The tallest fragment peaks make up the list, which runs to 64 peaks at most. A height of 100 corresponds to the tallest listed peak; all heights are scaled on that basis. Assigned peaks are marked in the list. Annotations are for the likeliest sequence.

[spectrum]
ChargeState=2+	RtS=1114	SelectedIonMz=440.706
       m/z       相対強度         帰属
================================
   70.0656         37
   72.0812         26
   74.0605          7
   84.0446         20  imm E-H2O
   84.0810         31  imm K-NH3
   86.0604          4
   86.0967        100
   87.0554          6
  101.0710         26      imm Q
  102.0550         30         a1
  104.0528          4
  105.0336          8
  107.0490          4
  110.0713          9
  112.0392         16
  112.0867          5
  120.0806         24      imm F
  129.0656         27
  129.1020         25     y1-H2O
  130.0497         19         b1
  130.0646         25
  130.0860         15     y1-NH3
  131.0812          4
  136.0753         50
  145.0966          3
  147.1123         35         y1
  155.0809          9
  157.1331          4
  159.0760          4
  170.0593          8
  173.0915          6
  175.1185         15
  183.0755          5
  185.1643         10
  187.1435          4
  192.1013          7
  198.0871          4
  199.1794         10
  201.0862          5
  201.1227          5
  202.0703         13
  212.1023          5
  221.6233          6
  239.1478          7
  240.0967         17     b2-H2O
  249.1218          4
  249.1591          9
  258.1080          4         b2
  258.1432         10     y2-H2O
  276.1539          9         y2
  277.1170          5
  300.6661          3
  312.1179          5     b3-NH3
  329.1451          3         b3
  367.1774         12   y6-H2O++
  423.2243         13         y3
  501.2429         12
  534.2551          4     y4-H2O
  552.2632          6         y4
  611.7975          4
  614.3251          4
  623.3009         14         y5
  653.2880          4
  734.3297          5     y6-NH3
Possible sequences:
- [+42.0106]-SQAEFEK	0.99
Molecular formula: C38H57N9O15
Calculated monoisotopic mass: 879.3974 Da
Cleavages seen: 6 of 6
Protein match: Acyl-CoA-binding protein (DBI, P07108)
Protein positions: 2-8
Protein's organism: Homo sapiens
Observed mass: 879.397 Da

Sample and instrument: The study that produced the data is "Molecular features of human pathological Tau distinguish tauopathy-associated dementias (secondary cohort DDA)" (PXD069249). The sample material stems from Homo sapiens. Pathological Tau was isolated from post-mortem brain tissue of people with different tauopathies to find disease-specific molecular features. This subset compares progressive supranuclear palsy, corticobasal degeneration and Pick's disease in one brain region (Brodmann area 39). Experimental condition: material: brain tissue, Brodmann area 39; extract: sarkosyl-insoluble fraction; clinical group: Pick's disease. Digestion: trypsin. Recorded with HCD fragmentation (instrument: Q Exactive HF).